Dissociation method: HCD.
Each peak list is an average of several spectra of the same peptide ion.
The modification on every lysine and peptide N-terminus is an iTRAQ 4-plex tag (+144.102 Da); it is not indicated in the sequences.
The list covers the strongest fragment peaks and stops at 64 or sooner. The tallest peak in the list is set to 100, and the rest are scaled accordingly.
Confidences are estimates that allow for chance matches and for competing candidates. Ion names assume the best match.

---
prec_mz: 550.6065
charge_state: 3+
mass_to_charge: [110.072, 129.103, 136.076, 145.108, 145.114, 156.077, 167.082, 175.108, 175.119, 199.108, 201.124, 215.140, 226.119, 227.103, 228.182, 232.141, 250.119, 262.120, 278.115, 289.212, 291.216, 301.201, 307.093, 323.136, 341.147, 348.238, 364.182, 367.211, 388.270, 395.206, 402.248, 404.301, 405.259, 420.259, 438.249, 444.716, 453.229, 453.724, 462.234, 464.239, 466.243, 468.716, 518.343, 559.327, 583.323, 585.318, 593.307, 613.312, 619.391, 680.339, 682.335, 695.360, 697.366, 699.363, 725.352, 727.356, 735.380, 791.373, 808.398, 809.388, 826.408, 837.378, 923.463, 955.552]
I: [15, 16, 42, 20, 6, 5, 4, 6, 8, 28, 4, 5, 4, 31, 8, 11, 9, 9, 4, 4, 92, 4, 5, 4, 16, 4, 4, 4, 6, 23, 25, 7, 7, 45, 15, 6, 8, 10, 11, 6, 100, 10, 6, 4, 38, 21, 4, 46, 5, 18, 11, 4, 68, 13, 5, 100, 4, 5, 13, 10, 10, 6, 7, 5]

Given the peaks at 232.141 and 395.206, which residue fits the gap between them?
The gap is 163.065, which matches tyrosine (Y), residue mass 163.063.

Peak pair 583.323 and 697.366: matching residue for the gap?
Observed difference: 114.043. Matching residue: asparagine (N). Residue mass: 114.043.

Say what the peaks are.
Y immonium at 136.076; cleaved tag at 145.108; internal-PE-CO at 199.108; internal-PE at 227.103; b(1) at 232.141; internal-NY-CO at 250.119; internal-FN at 262.120; internal-NY at 278.115; y(1) at 291.216; internal-NPE-H2O at 323.136; internal-NPE at 341.147; a(2) at 367.211; b(2) at 395.206; y(2)-H2O at 402.248; y(2) at 420.259; a(3) at 438.249; y(6)-H2O(2+) at 453.229; y(6)-NH3(2+) at 453.724; y(6)(2+) at 462.234; b(3) at 466.243; y(3) at 583.323; a(4) at 585.318; b(4) at 613.312; y(4)-NH3 at 680.339; y(4) at 697.366; a(5) at 699.363; b(5) at 727.356; y(5)-H2O at 808.398; y(5)-NH3 at 809.388; y(5) at 826.408; y(6) at 923.463

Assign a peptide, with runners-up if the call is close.
SYAFNPENYEK (secure)

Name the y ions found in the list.
y1, y2, y3, y4, y5 and y6.

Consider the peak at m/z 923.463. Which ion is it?
The peak at m/z 923.463 is assigned to y(6), which represents the last 6 residues (PENYEK), charge 1+.

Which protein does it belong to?
Serine-repeat antigen protein 5 (SERA5, Q9TY95), residues 951 to 961.

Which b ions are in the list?
b1, b2, b3, b4 and b5.